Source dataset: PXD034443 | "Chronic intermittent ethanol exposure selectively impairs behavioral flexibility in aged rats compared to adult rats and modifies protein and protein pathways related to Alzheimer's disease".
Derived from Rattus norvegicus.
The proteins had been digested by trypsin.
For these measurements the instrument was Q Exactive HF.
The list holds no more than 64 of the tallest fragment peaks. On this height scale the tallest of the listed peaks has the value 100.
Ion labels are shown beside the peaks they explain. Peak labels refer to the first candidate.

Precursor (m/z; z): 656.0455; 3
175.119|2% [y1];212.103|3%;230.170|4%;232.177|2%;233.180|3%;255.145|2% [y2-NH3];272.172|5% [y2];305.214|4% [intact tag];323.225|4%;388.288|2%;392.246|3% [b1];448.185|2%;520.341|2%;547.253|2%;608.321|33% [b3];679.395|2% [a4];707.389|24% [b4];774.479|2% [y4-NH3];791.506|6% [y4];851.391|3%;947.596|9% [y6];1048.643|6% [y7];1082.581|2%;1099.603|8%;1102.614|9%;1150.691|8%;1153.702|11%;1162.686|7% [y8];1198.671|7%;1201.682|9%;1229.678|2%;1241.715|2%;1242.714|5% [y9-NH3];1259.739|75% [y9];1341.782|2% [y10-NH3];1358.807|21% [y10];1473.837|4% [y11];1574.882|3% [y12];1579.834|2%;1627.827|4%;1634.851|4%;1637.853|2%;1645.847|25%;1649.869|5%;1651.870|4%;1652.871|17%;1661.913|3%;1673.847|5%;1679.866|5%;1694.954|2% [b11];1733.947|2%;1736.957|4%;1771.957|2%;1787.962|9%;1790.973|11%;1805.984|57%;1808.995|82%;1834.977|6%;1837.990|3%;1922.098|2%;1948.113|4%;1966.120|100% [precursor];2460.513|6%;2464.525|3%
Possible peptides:
  (tmtpro)-STDVPNTGVSK(tmtpro)PR	almost certain, 99%
Molecular formula: C72[13C]14H146N20[15N]4O27; Error: +0.3 ppm; Share of listed intensity explained: 47%